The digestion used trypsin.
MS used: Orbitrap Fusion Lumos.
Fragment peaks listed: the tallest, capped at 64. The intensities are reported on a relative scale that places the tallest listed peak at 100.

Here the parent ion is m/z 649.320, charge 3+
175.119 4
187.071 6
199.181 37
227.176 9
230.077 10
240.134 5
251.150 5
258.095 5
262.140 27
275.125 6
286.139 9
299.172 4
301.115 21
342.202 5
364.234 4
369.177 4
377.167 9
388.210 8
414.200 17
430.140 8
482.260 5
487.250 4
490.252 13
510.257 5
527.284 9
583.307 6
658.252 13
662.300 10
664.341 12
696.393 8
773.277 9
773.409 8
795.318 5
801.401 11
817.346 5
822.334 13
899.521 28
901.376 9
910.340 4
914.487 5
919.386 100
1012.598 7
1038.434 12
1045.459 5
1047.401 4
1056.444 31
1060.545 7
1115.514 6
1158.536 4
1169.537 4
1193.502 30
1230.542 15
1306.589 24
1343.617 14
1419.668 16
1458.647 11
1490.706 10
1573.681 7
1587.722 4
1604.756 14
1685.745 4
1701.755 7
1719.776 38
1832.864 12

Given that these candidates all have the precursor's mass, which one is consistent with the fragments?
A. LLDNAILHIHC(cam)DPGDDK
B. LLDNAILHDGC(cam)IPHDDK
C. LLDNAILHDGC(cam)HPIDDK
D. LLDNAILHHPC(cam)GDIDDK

Which one? D, LLDNAILHHPC(cam)GDIDDK. b and y ions that find a matching peak: 13 for A, 13 for B, 14 for C and 17 for D.

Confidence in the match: near certain
Peaks accounted for:
* 262.140 = y2
* 377.167 = y3
* 490.252 = y4
* 662.300 = y6
* 822.334 = y7
* 919.386 = y8
* 1056.444 = y9
* 1193.502 = y10
* 1306.589 = y11
* 1419.668 = y12
* 1490.706 = y13
* 1604.756 = y14
* 1719.776 = y15
* 1832.864 = y16
* 227.176 = b2
* 342.202 = b3
* 527.284 = b5
* 901.376 = y8-H2O
* 1038.434 = y9-H2O
* 1587.722 = y14-NH3
* 1701.755 = y15-H2O
* 510.257 = b5-NH3
* 199.181 = a2
* 230.077 = internal DN
* 251.150 = internal LH
* 275.125 = internal HH
* 286.139 = internal GDI
* 299.172 = internal NAI
* 301.115 = internal DNA
* 364.234 = internal ILH
* 388.210 = internal LHH
* 414.200 = internal LDNA
* 430.140 = internal PC(cam)GD
* 658.252 = internal PC(cam)GDID